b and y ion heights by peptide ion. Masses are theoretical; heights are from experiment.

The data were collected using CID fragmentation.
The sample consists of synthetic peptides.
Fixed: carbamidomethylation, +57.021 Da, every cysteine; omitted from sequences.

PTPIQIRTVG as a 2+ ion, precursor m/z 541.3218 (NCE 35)
199.108 [100] b2
403.748 [30] b7++
409.245 [20] b4
432.257 [50] y4
442.272 [999] y8++
454.272 [60] b8++
492.795 [60] y9++
503.806 [140] b9++
545.341 [20] y5
650.387 [20] b6
673.399 [130] y6
786.483 [20] y7
806.488 [20] b7
883.536 [629] y8
984.584 [20] y9

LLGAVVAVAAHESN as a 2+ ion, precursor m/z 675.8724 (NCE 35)
220.093 [20] y2
227.175 [30] b2
284.197 [20] b3
349.135 [40] y3
355.234 [80] b4
399.691 [130] y8++
449.225 [40] y9++
454.302 [180] b5
486.194 [350] y4
498.759 [30] y10++
501.808 [90] b11++
534.278 [40] y11++
553.371 [490] b6
557.231 [340] y5
562.788 [90] y12++
566.330 [90] b12++
609.846 [999] b13++
619.330 [130] y13++
624.408 [280] b7
628.269 [699] y6
723.476 [260] b8
727.337 [260] y7
794.513 [250] b9
798.374 [410] y8
865.551 [430] b10
897.442 [480] y9
996.511 [170] y10
1002.609 [110] b11
1067.548 [20] y11
1124.569 [140] y12
1131.652 [90] b12
1218.684 [539] b13
1237.654 [10] y13

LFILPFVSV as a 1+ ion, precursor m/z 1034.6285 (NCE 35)
374.244 [40] b3
451.255 [10] y4
487.328 [40] b4
548.308 [929] y5
584.381 [20] b5
661.392 [160] y6
731.449 [150] b6
774.476 [80] y7
830.517 [999] b7
917.549 [490] b8